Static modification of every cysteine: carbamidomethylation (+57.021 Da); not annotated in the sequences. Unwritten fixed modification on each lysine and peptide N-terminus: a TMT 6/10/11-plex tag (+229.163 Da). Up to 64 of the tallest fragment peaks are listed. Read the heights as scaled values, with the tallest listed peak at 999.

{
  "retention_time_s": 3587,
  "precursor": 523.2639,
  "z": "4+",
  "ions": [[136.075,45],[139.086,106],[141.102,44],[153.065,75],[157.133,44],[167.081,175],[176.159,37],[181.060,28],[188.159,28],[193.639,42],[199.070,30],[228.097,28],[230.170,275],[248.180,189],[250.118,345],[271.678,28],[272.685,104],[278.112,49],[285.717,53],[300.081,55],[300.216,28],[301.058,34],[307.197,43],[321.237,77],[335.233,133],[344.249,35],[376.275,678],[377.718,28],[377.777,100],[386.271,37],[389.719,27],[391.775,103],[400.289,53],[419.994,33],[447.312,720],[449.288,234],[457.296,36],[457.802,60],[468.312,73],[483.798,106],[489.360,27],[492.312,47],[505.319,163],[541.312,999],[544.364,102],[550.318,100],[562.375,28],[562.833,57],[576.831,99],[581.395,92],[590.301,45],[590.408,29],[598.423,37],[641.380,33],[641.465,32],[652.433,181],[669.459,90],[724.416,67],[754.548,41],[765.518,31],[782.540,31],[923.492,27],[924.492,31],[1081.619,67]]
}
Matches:
1) RVIAIDS[Phospho]DAES[Phospho]PAK (confidence 99%)
Modified residues: phosphorylation on S7 and phosphorylation on S11 | Formula: C78[13C]8H148N20[15N]2O33P2 | Monoisotopic mass: 2089.0263 Da | Precursor mass error: +0.1 ppm | Intensity explained: 64% | Bonds covered: 9 of 13 | Source protein: Retinoblastoma-like protein 1 (RBL1, P28749) | Protein positions: 1031-1044 | Order not fixed by the main ion series: V2-I3, S7-D8, A9-S11
Interpreted peaks: 541.312: b8-H3PO4(2+), 447.312: y2, 376.275: y1, 230.170: cleaved tag, 449.288: b6(2+), 652.433: b4-NH3, 335.233: b4(2+), 483.798: b7-H3PO4(2+), 272.685: y3(2+), 391.775: b5(2+), 544.364: y3, 576.831: b9-H3PO4(2+), 581.395: b3-NH3, 669.459: b4, 468.312: b2-NH3, 1081.619: b8-H3PO4, 590.301: b8(2+), 307.197: y4-H3PO4(2+), 193.639: b1(2+), 754.548: a5, 598.423: b3, 386.271: b1, 641.465: a4, 765.518: b5-NH3, 782.540: b5

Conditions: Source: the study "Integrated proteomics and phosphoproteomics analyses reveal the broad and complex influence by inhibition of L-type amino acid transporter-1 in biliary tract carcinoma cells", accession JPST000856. organism=Homo sapiens. Recorded for this sample: strain: KKU-213; material: biliary tract cancer cells; extract: IMAC phosphopeptide enrichment. Protein cleavage by trypsin. Acquisition instrument: Q Exactive.